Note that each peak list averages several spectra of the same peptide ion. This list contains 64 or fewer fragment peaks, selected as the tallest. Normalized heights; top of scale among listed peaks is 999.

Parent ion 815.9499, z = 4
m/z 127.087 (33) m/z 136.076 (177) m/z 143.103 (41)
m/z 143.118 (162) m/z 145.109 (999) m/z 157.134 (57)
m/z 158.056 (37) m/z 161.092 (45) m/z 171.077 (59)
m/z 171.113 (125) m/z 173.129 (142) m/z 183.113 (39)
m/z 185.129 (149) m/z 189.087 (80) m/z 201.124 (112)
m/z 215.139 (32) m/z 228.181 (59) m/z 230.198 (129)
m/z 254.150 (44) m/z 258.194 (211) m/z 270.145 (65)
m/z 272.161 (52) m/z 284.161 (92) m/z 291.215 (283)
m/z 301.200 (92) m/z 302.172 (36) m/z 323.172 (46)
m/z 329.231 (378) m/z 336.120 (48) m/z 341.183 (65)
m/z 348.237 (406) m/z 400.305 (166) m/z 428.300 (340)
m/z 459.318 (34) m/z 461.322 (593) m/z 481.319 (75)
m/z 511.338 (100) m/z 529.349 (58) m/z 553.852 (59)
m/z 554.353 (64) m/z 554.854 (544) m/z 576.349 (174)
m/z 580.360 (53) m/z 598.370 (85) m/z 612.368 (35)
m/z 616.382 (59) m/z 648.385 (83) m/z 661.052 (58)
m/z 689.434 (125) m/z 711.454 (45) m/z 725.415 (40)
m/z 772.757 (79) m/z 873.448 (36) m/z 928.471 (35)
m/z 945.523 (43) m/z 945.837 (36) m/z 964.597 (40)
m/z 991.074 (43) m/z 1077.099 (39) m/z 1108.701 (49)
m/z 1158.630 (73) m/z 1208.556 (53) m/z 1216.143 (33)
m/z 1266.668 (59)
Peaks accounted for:
145.109	tag ion
461.322	y3
554.854	y7++
348.237	y2
329.231	b2
428.300	b3
291.215	y1
258.194	b1
136.076	immonium Y
576.349	y4
400.305	a3
143.118	internal AV-CO
173.129	internal VT-CO
230.198	a1
171.113	internal AV
689.434	y5
201.124	internal VT
511.338	b4-H2O
284.161	internal TSL-H2O
598.370	b5-H2O
648.385	internal DFK[iTRAQ4plex]L
189.087	internal TS
772.757	y17+++
481.319	y6++
1158.630	y17++
1266.668	y19++
171.077	internal TS-H2O
616.382	b5
529.349	b4
661.052	y14+++
272.161	internal AVT
1108.701	y7
336.120	internal DYG
161.092	internal TS-CO
711.454	b6-H2O
254.150	internal AVT-H2O
991.074	y14++
725.415	y10++
183.113	internal VT-H2O
1077.099	y16++
302.172	internal TSL
612.368	y8++
1216.143	y18++
215.139	internal LT
Possible peptides:
#1 [iTRAQ4plex]-IAVTSLTDYGDVIRYPEDFK[iTRAQ4plex]LDIGK[iTRAQ4plex] [99%]
Cleavages seen: 19 of 24 | Source protein: Endoplasmic reticulum-resident calcium binding protein (ERC, Q8IIR7) | Organism: Plasmodium falciparum

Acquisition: The analysed material came from Plasmodium falciparum. How were the ions fragmented? By HCD.